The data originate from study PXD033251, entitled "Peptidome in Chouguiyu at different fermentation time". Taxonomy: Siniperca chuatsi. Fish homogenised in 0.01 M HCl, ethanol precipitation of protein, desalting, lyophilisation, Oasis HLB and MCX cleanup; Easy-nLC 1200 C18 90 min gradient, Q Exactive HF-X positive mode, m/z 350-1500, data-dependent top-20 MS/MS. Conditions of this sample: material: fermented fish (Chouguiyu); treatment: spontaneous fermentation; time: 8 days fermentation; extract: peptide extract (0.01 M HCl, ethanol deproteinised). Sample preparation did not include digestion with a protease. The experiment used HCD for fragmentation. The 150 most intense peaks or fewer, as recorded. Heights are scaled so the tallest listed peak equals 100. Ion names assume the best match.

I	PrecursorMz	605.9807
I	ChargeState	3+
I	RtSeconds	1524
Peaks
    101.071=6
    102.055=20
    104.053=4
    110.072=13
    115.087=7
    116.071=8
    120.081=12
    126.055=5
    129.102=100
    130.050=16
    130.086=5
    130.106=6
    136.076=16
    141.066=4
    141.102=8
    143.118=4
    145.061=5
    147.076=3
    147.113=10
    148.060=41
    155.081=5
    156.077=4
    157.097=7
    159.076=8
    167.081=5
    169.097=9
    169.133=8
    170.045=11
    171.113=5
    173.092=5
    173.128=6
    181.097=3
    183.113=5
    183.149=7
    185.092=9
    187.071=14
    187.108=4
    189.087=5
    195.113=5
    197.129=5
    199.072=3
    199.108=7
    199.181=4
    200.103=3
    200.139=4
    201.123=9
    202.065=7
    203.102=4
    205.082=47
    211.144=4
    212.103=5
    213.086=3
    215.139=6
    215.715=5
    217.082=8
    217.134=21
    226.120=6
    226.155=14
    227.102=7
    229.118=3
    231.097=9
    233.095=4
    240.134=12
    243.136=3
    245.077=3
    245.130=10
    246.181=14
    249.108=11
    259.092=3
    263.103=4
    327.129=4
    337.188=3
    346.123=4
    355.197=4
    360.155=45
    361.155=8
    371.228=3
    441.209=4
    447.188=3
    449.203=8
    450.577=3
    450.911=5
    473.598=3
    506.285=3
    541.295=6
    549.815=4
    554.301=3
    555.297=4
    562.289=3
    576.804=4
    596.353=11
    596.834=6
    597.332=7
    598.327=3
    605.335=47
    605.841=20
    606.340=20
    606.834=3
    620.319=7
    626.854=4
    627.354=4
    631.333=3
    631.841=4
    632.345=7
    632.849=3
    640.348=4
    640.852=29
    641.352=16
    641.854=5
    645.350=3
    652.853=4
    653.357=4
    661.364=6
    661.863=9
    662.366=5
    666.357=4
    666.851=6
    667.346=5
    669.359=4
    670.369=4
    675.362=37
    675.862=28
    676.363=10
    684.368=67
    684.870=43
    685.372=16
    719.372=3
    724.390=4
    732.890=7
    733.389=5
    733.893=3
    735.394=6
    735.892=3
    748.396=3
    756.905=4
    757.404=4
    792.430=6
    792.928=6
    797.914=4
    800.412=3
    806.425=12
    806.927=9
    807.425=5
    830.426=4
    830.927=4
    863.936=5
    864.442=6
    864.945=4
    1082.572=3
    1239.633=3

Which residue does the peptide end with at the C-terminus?
Alanine (A)

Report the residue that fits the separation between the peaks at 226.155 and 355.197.
The gap amounts to 129.042; the matching residue is glutamate (E) at residue mass 129.043.

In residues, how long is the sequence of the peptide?
Its length is 16 residues.

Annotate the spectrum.
* 205.082 = y2 +DA
* 449.203 = y4 +PF
* 226.155 = b2 +KP
* 355.197 = b3 +E
* 640.852 = b11(2+)
* 684.368 = b12(2+) +S
* 732.890 = b13(2+) +P
* 806.425 = b14(2+) +F
* 863.936 = b15(2+) +D
* 187.071 = y2-H2O
* 337.188 = b3-H2O
* 169.097 = b3-H2O(2+)
* 631.841 = b11-H2O(2+)
* 675.362 = b12-H2O(2+)
* 797.914 = b14-NH3(2+)
* 360.155 = int(PFD)
* 447.188 = int(SPFD)
* 101.071 = imm(Q)
* 102.055 = imm(E)
* 120.081 = imm(F)
* 361.155 = int(PFD) 13C
* 641.352 = b11(2+) 13C
* 641.854 = b11(2+) 13C2
* 675.862 = b12-H2O(2+) 13C
* 676.363 = b12-H2O(2+) 13C2
* 684.870 = b12(2+) 13C
* 685.372 = b12(2+) 13C2
* 733.389 = b13(2+) 13C
* 733.893 = b13(2+) 13C2
* 806.927 = b14(2+) 13C
* 807.425 = b14(2+) 13C2
* 864.442 = b15(2+) 13C
* 864.945 = b15(2+) 13C2

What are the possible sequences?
{"KPEKERIEAQASPFDA": "confident, 99%"}

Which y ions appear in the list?
y2 and y4.

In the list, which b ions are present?
b2, b3, b11, b12, b13, b14 and b15.